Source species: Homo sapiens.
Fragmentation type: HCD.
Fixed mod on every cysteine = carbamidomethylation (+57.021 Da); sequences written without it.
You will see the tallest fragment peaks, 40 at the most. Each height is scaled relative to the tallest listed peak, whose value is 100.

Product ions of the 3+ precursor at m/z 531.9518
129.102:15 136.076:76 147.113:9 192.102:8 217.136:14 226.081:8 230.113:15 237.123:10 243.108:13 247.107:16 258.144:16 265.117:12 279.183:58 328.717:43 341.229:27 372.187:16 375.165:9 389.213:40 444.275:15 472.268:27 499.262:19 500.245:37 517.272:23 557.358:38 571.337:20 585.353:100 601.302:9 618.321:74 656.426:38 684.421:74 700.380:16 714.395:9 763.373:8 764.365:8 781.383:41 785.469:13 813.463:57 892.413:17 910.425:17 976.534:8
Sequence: LARMLVEYTQNQK
Probability correct: 0.99
Other possibilities: none close
Modified residues: none
Chemical formula: C69H116N20O21S
Precursor error: -0.6 ppm
Matched intensity: 81%
Cleavages seen: 9 of 12
Protein match: Regulation of nuclear pre-mRNA domain-containing protein 1B (RPRD1B, Q9NQG5)
Location: 254-266
Assigned peaks:
m/z 129.102: y(1)-H2O
m/z 136.076: imm. Y
m/z 147.113: y(1)
m/z 230.113: int. TQ
m/z 237.123: int. YT-CO
m/z 243.108: int. QN
m/z 247.107: int. YT-H2O
m/z 258.144: y(2)-NH3
m/z 265.117: int. YT
m/z 341.229: b(3)
m/z 372.187: y(3)-NH3
m/z 389.213: y(3)
m/z 444.275: a(4)
m/z 472.268: b(4)
m/z 499.262: y(4)-H2O
m/z 500.245: y(4)-NH3
m/z 517.272: y(4)
m/z 557.358: a(5)
m/z 585.353: b(5)
m/z 618.321: y(5)
m/z 656.426: a(6)
m/z 684.421: b(6)
m/z 763.373: y(6)-H2O
m/z 781.383: y(6)
m/z 785.469: a(7)
m/z 813.463: b(7)
m/z 892.413: y(7)-H2O
m/z 910.425: y(7)
m/z 976.534: b(8)